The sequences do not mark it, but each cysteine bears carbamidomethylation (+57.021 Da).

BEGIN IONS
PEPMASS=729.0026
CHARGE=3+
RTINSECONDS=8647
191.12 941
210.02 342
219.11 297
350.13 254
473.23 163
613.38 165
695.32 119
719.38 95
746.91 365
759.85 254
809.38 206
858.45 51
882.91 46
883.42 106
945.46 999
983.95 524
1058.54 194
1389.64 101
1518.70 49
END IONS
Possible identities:
1. AFSDFVESEDLPEESAREK (strong)
Molecular formula: C94H141N23O37
Monoisotopic mass: 2183.9859 Da
Explained intensity: 79%
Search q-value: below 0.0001
Protein: Nucleoid-associated protein PP_0973 (PP_0973, Q88P80)
Protein positions: 207-225
Neutral mass: 2183.986 Da
Peak labels: y8 945.46, y8++ 473.23, y9 1058.54, y12 1389.64, y12++ 695.32, y13 1518.70, y13++ 759.85, y14++ 809.38, y15++ 882.91, y17++ 983.95, b2 219.11, a2 191.12, internal FSD 350.13

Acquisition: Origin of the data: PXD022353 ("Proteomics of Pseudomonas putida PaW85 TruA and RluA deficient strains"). Taxon: Pseudomonas putida KT2440. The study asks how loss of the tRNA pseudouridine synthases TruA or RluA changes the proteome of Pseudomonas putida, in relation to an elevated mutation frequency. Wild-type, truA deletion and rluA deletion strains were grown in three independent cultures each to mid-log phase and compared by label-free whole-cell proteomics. Conditions of this sample: strain: PaW85 (KT2440 isogenic); material: whole cells; genotype: truA deletion; medium: M9 glucose + casamino acids; time: mid-log phase. The peptides come from proteins digested with trypsin. The mass spectrometer was LTQ Orbitrap XL.